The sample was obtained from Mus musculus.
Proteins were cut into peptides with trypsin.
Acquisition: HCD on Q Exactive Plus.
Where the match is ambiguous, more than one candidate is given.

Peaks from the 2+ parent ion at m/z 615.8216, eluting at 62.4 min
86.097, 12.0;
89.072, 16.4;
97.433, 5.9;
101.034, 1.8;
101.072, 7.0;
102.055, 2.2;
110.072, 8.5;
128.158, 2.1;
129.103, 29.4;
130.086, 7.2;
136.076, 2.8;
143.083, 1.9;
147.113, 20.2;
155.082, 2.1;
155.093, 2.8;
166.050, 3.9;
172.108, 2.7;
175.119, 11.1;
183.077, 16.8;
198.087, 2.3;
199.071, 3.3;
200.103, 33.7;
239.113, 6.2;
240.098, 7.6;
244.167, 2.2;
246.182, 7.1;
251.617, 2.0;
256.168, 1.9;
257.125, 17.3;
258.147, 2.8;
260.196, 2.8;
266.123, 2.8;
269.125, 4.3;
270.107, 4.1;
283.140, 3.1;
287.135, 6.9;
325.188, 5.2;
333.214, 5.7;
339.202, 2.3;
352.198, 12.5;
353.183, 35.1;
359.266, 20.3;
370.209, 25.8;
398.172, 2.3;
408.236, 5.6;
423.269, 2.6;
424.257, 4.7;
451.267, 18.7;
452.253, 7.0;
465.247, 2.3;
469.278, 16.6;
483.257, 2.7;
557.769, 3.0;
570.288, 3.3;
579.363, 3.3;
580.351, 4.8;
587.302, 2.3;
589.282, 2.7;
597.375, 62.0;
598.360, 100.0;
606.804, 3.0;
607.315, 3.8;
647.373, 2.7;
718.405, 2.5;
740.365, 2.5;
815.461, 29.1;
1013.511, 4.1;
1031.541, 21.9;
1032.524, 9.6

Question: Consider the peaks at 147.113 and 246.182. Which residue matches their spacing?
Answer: A difference of 99.069 is observed; it matches valine (V), residue mass 99.068.

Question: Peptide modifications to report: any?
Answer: No modifications to list.

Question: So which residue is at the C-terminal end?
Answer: It is lysine (K).

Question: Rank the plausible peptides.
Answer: AQSEPANTVSVK (confidence 99%)

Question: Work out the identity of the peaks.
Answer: 200.103 -> b2, 129.103 -> y1-18, 815.461 -> y8, 1031.541 -> y10, 147.113 -> y1, 183.077 -> b2-17, 130.086 -> y1-17, 246.182 -> y2, 101.072 -> imm. Q, 287.135 -> b3, 333.214 -> y3, 408.236 -> y8^2, 269.125 -> b3-18, 270.107 -> b3-17, 570.288 -> PANTVS internal, 283.140 -> PAN internal, 483.257 -> PANTV internal, 172.108 -> a2, 647.373 -> y6, 718.405 -> y7, 398.172 -> b4-18, 102.055 -> imm. E

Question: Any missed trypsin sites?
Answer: No, none.